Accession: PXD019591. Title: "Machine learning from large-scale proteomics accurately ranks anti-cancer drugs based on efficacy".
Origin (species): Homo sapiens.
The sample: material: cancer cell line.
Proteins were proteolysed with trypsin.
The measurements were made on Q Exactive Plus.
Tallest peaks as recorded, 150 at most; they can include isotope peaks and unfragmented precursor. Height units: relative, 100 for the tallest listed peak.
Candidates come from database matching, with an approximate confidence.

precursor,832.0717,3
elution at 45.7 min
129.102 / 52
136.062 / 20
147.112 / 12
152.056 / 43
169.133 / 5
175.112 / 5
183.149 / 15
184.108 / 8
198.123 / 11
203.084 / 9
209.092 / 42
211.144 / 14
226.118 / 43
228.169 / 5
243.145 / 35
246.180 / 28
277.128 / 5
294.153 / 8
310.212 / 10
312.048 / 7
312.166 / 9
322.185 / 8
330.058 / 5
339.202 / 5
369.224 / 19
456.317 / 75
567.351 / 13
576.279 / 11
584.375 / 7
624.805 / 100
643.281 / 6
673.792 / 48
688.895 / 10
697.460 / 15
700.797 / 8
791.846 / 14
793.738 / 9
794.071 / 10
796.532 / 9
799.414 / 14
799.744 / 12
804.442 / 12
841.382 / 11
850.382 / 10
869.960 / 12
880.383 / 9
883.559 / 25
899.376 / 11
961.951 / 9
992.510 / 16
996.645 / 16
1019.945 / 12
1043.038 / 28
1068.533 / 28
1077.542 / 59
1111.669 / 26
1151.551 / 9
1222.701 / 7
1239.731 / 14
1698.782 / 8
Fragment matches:
147.112 → y1
246.180 → y2
456.317 → y4
584.375 → y5
697.460 → y6
796.532 → y7
883.559 → y8
996.645 → y9
1111.669 → y10
1239.731 → y11
688.895 → y12^2+
804.442 → y15^2+
869.960 → y16^2+
992.510 → y19^2+
1043.038 → y20^2+
243.145 → b2
899.376 → b17^2+
1019.945 → b19^2+
129.102 → y1-18
228.169 → y2-18
567.351 → y5-17
1222.701 → y11-17
1077.542 → y21-98^2+
226.118 → b2-17
312.166 → b3-98
643.281 → b13-98^2+
700.797 → b14-98^2+
850.382 → b17-98^2+
799.414 → prec-98^3+
183.149 → int PI-28
203.084 → int AM
211.144 → int PI
310.212 → int PIV
339.202 → int IQP
799.744 → prec-98^3+ M+1
Leading candidate: NKS(ph)TSSAMSGSHQDLSVIQPIVK 90%; alternatively NKST(ph)SSAMSGSHQDLSVIQPIVK 5%
The site of the modification is ambiguous.
Mods: phosphorylation on S3
Chemical formula: C101H173N30O39PS
Error: -0.1 ppm
Matched intensity: 59%
Protein: Rab-3A-interacting protein (RAB3IP, Q96QF0)
Order not fixed by the main ion series: N1-K2, S5-A7, S9-S11, P20-I21